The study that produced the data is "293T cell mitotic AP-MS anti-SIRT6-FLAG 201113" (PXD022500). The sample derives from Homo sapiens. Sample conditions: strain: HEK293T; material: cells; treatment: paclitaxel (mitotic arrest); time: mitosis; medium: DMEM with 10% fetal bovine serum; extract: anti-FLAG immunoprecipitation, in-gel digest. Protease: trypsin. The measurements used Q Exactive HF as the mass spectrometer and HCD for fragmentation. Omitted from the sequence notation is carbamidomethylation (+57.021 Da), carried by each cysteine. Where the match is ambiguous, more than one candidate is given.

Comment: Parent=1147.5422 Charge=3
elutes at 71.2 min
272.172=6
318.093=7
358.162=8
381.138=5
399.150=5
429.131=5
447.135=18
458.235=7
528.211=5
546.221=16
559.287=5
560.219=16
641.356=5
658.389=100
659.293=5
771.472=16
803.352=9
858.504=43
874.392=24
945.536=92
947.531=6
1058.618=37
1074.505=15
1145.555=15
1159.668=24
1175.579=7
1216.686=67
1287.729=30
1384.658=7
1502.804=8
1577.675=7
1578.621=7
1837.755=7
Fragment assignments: 658.39 (y6) | 771.47 (y7) | 858.50 (y8) | 945.54 (y9) | 1058.62 (y10) | 1159.67 (y11) | 1216.69 (y12) | 1287.73 (y13) | 1502.80 (y15) | 1384.66 (y26²⁺) | 318.09 (b3) | 447.14 (b4) | 560.22 (b5) | 1578.62 (b13) | 1837.76 (b16) | 641.36 (y6-NH3) | 358.16 (int. DEL)
Candidates:
* SDDELLDDFFHDQ[+0.9840]STATSQAGTLSSIPTALTR | 0.75
* SDDELLDDFFHDQSTATSQAGTLSSIPTALTR selected as M+1 | 0.05
Neutral mass: 3439.605 Da